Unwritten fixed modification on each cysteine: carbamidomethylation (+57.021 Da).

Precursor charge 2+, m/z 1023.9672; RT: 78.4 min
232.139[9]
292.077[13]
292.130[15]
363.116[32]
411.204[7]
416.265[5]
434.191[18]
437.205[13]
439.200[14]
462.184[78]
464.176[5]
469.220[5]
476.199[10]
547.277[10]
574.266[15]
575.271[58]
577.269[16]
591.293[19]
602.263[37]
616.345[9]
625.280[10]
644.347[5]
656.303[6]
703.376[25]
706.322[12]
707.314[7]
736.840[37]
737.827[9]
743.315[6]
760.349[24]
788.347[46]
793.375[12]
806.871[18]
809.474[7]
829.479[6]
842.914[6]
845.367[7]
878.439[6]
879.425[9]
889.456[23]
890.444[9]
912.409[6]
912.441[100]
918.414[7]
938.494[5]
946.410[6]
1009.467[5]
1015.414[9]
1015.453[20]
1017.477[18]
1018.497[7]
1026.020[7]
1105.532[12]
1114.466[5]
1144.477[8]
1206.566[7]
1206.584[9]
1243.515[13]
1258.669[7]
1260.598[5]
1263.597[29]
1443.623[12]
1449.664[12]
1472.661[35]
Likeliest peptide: CMAVIPDGHNFVDMLDGR - highly likely
PTMs: only the fixed ones; Monoisotopic mass: 2045.9121 Da; Share of listed intensity explained: 42%; Backbone bonds with an ion: 8 of 17; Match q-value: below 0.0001; Precursor neutral mass: 2045.920 Da
Labelled peaks: 232.14 (y2); 292.08 (b2); 363.12 (b3); 434.19 (a4); 462.18 (b4); 547.28 (a5); 574.27 (y5-NH3); 575.27 (b5); 591.29 (y5); 706.32 (y6); 736.84 (y13 2+); 788.35 (y7-NH3); 793.38 (y14 2+); 842.91 (y15 2+); 878.44 (y16 2+); 1015.45 (prec-NH3 2+); 1260.60 (y11); 1472.66 (y13)

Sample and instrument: The sample was sourced from Adineta vaga. Recorded for this sample: material: whole animal soluble protein extract. Digestion enzyme: trypsin. Acquisition was done on timsTOF Pro.